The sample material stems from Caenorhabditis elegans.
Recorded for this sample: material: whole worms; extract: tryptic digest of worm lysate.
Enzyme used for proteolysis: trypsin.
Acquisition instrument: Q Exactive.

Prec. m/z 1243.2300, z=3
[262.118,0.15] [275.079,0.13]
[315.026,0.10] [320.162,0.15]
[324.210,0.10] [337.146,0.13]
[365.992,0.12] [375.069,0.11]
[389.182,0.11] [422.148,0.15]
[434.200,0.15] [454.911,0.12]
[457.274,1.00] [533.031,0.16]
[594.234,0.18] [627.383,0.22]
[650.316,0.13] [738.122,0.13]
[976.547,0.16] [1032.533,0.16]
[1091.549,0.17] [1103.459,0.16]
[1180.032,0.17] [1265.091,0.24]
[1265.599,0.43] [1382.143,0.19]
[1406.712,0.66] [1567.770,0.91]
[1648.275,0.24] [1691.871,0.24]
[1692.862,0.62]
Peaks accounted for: {"y4": 457.274, "y6": 627.383, "y9": 976.547, "y13": 1406.712, "y15": 1691.871, "b3": 320.162, "b4": 434.200, "b5": 594.234, "b19-NH3^2": 1103.459, "int. FNC(cam)": 422.148}
Best hit: TAFNC(cam)PSSTYAPDNHC(cam)NVWVSDIDTTFGLPNVK, probability 90%
Formula: C163H239N43O54S2
Theoretical neutral mass: 3726.6719 Da
Precursor error: -1.0 ppm
Intensity explained: 40%
Backbone bonds with an ion: 8 of 32
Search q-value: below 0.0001
Taxon: Caenorhabditis elegans
Residues whose order the peaks leave open: T1-F3, P6-V18, W19-V20, S21-D24, T25-F27, G28-L29, P30-K33